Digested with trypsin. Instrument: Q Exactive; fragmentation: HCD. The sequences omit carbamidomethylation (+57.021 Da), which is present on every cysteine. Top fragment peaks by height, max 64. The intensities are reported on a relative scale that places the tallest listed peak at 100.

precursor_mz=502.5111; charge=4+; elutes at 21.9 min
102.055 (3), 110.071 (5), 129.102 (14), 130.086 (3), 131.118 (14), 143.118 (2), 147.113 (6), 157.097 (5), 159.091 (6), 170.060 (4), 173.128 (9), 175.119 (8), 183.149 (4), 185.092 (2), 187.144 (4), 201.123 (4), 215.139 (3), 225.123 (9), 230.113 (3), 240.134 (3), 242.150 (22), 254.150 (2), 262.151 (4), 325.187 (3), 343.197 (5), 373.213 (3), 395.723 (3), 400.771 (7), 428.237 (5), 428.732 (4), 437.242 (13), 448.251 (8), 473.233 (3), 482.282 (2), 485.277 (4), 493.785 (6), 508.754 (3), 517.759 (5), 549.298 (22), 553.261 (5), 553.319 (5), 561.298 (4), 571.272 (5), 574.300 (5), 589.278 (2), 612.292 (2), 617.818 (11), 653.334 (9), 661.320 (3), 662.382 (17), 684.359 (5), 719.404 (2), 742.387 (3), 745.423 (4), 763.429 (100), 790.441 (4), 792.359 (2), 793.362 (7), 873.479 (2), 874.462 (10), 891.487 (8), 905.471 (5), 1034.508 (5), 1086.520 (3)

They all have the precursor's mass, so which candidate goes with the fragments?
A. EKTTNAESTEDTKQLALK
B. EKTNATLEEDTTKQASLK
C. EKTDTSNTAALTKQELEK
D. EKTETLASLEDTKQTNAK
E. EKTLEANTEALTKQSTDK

D, sequence EKTETLASLEDTKQTNAK. In terms of matched b and y ions, the counts are 1 for A, 3 for B, 1 for C, 11 for D and 2 for E.

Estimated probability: 0.99
Peak assignments: a1 (102.06); y1-H2O (129.10); y1-NH3 (130.09); y1 (147.11); y2-NH3 (201.12); b2-H2O (240.13); y7++ (395.72); y9-H2O++ (508.75); y9++ (517.76); y5 (561.30); b5-H2O (571.27); y10++ (574.30); b5 (589.28); y11++ (617.82); y12++ (653.33); b6-H2O (684.36); y7 (790.44); y8 (905.47); y9 (1034.51)
Likely interfering peptide: IQTLTSSVR (2+), giving y1 (175.12); b2 (242.15); b3 (343.20); y4 (448.25); y5 (549.30); y6 (662.38); y7 (763.43); y8 (891.49)